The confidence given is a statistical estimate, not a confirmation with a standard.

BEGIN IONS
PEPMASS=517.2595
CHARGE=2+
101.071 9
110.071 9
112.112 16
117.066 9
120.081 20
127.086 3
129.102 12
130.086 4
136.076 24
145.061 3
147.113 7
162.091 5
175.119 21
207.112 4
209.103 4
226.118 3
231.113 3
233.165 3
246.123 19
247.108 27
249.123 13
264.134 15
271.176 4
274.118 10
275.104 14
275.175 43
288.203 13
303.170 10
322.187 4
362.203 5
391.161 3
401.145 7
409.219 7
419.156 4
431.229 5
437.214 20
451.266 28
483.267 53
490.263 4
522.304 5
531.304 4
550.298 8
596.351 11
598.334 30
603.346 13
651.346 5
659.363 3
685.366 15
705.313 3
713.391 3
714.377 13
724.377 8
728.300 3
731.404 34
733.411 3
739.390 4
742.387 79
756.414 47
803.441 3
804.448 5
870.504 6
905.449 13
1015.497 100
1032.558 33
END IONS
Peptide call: QYGSFYLR, confident, 99%
PTMs: none
Molecular formula: C49H68N12O13
Theoretical neutral mass: 1032.5029 Da
Mass error: +1.5 ppm
Share of listed intensity explained: 34%
Bond coverage: 7 of 7
Neutral mass: 1032.504 Da
Ion assignments: {"y(6)": 742.387, "y(4)": 598.334, "y(3)": 451.266, "Y immonium": 136.076, "y(1)": 175.119, "F immonium": 120.081, "y(5)": 685.366, "a(2)": 264.134, "b(2)-NH3": 275.104, "y(2)": 288.203, "y(7)": 905.449, "b(2)-H2O": 274.118, "a(1)": 101.071, "y(6)-H2O": 724.377, "b(4)-NH3": 419.156, "y(2)-NH3": 271.176, "b(6)-H2O": 728.300}

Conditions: This one is from Nicotiana benthamiana. Sample conditions: material: leaf nuclear fractions and isolated Cajal bodies; extract: fluorescence-activated sorted nuclei and particles, crosslink reversed; method: label-free, Orbitrap Exploris 480, top20 HCD; pooled peak list. The proteins were cleaved with trypsin. These are deconvoluted peaks, so an ion of higher charge, the precursor included, can appear at its 1+ m/z.